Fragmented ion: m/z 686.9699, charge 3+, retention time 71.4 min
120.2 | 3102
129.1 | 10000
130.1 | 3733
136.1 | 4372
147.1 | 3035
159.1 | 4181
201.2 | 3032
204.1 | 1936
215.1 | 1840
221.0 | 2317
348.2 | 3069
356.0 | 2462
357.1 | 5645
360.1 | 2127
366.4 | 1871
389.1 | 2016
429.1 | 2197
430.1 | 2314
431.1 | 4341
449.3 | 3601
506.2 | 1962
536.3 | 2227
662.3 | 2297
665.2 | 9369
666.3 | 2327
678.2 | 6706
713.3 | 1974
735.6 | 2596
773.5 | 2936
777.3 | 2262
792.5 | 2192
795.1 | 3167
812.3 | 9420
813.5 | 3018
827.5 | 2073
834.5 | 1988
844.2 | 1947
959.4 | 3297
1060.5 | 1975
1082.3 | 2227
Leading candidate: SATM(+15.99)VDSSFGTFFSETGSGK - 99%
Modifications: oxidation on M4
Theoretical neutral mass: 2057.8888 Da
Precursor mass error: -0.5 ppm
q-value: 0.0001
Neutral mass: 2057.888 Da
Assignments:
120.2 | 3102 imm. F
129.1 | 10000 y(1)-H2O
130.1 | 3733 unknown
136.1 | 4372 unknown
147.1 | 3035 y(1)
159.1 | 4181 b(2)
201.2 | 3032 unknown
204.1 | 1936 y(2)
215.1 | 1840 unknown
221.0 | 2317 unknown
348.2 | 3069 y(4)
356.0 | 2462 unknown
357.1 | 5645 unknown
360.1 | 2127 unknown
366.4 | 1871 unknown
389.1 | 2016 b(4)-H2O
429.1 | 2197 unknown
430.1 | 2314 unknown
431.1 | 4341 unknown
449.3 | 3601 y(5)
506.2 | 1962 b(5)
536.3 | 2227 unknown
662.3 | 2297 unknown
665.2 | 9369 y(7)
666.3 | 2327 y(7) isotope
678.2 | 6706 unknown
713.3 | 1974 unknown
735.6 | 2596 unknown
773.5 | 2936 unknown
777.3 | 2262 y(15)++ or b(8)-H2O
792.5 | 2192 unknown
795.1 | 3167 b(8)
812.3 | 9420 y(8)
813.5 | 3018 unknown
827.5 | 2073 unknown
834.5 | 1988 unknown
844.2 | 1947 unknown
959.4 | 3297 y(9)
1060.5 | 1975 y(10)
1082.3 | 2227 unknown

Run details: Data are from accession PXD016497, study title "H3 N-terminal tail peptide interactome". The sample is from Xenopus laevis. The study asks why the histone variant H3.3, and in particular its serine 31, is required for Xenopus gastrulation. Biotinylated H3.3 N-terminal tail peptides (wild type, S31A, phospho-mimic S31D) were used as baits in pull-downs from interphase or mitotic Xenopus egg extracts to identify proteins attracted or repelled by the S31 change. The sample: material: egg extract; extract: biotinylated H3.3 N-terminal tail peptide pull-down, streptavidin beads. Proteolysis: trypsin. For these measurements the instrument was Orbitrap Fusion and fragmentation was done by HCD. Fragment masses are of low resolution, good to about 0.5 m/z.